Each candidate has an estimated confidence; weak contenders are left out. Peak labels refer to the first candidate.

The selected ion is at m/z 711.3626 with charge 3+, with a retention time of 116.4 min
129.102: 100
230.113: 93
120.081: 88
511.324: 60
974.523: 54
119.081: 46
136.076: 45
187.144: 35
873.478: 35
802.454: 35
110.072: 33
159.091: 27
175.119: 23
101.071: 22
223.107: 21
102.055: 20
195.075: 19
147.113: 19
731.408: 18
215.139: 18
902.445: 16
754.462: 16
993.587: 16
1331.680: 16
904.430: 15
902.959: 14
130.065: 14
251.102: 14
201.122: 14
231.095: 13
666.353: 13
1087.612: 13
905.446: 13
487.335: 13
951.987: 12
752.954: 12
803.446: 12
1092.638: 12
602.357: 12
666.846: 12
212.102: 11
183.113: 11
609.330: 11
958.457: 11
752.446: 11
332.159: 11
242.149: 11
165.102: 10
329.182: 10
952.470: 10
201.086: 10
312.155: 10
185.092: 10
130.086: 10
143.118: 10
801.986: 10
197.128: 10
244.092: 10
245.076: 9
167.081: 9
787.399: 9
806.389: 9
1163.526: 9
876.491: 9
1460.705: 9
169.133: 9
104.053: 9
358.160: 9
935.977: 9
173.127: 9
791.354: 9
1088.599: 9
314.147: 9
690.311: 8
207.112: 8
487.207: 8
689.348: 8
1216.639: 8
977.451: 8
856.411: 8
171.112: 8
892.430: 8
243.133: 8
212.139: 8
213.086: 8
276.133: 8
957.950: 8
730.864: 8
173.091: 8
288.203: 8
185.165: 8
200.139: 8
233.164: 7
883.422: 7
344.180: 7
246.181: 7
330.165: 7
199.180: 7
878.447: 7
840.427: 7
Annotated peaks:
175.12,y1
288.20,y2
487.34,y4
602.36,y5
731.41,y6
802.45,y7
873.48,y8
974.52,y9
1087.61,y10
1216.64,y11
1331.68,y12
666.35,y12^2
1460.71,y13
730.86,y13^2
787.40,y14^2
902.45,y16^2
951.99,y17^2
230.11,b2
329.18,b3
200.14,y3-NH3^2
212.10,b2-H2O
213.09,b2-NH3
312.16,b3-NH3
330.17,VTE internal
344.18,TEL internal
358.16,LED internal
487.21,ELED internal
101.07,immonium Q
102.06,immonium E
Call: TQVTELEDELTAAEDAKLR
Chance of being right: 99%
Modified residues: none | Molecular formula: C89H150N24O36 | Backbone bonds with an ion: 15 of 18 | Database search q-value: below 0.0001 | Protein: Myosin-14 (Myh14, Q6URW6) | Position in protein: 1567-1585 | Protein's organism: Mus musculus | Observed mass: 2131.066 Da

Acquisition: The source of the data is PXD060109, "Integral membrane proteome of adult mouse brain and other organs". Derived from Mus musculus. Conditions of this sample: genotype: wild type; material: intestine; extract: integral membrane fraction (carbonate-extracted); time: adult. Digestion protease: trypsin.